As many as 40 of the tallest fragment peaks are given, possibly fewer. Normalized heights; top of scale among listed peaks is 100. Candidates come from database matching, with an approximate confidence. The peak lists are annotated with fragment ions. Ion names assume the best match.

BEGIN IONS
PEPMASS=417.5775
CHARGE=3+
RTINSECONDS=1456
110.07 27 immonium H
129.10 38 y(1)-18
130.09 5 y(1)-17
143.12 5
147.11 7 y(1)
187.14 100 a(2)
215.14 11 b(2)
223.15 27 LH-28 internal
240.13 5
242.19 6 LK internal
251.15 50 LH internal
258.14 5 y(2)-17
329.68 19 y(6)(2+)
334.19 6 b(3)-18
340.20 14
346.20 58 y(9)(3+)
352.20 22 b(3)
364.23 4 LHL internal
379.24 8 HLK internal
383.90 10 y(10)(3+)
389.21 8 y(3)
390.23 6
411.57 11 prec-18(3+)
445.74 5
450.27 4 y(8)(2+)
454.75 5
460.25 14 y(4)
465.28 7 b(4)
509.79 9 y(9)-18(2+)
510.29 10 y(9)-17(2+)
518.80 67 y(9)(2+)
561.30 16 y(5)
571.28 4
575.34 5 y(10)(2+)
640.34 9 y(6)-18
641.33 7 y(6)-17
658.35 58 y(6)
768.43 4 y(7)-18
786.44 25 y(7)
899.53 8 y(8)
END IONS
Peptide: TLHLKPTANQK (prob. 0.99)
Theoretical neutral mass: 1249.7143 Da
Share of listed intensity explained: 94%
Cleavages seen: 9 of 10
From protein: Nuclear pore complex protein Nup50 (NUP50, Q9UKX7)
Location: 380-390
Organism: Homo sapiens
Order not shown by the fragments: N9-Q10

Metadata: Species: Homo sapiens. The technique used to fragment the peptides was HCD.